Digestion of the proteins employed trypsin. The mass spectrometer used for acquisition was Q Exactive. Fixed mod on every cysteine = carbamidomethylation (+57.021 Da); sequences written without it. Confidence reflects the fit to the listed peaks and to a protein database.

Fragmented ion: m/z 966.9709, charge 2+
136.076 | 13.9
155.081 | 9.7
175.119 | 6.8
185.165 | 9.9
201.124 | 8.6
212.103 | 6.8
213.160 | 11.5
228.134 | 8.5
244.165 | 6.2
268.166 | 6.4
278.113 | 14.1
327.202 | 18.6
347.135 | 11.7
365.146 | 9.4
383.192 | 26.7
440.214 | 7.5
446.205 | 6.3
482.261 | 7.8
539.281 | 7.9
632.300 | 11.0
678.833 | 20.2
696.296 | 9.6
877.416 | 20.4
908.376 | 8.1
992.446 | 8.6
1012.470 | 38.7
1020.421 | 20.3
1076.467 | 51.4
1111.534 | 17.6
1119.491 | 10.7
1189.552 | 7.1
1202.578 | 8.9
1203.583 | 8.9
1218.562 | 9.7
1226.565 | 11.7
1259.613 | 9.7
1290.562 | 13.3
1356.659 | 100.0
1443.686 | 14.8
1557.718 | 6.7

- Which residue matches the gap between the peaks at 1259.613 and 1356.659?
  Observed 97.046, residue mass 97.053, matched to proline (P).

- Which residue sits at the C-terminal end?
  That is arginine (R).

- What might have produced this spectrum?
  VLNYSPGPLDTAMQEAAR [0.90]

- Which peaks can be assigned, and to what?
  m/z 1356.659: y13
m/z 383.192: GPLD internal
m/z 877.416: y8
m/z 678.833: y13^2+
m/z 327.202: b3
m/z 1443.686: y14
m/z 278.113: NY internal
m/z 136.076: immonium Y
m/z 347.135: NYS-18 internal
m/z 213.160: b2
m/z 185.165: a2
m/z 1259.613: y12
m/z 155.081: PG internal
m/z 365.146: NYS internal
m/z 1203.583: y11 isotope
m/z 1202.578: y11
m/z 992.446: y9
m/z 228.134: LN internal
m/z 175.119: y1
m/z 268.166: GPL internal

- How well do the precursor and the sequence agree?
  Theoretical m/z 966.9778; mass error -7.2 ppm.

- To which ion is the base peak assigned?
  The signal at m/z 1356.659 corresponds to y13, namely the last 13 residues (PGPLDTAMQEAAR), charge 1+.

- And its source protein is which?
  Sepiapterin reductase (A0A8C4FCE9), residues 237 to 254.

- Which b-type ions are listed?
  b2 and b3.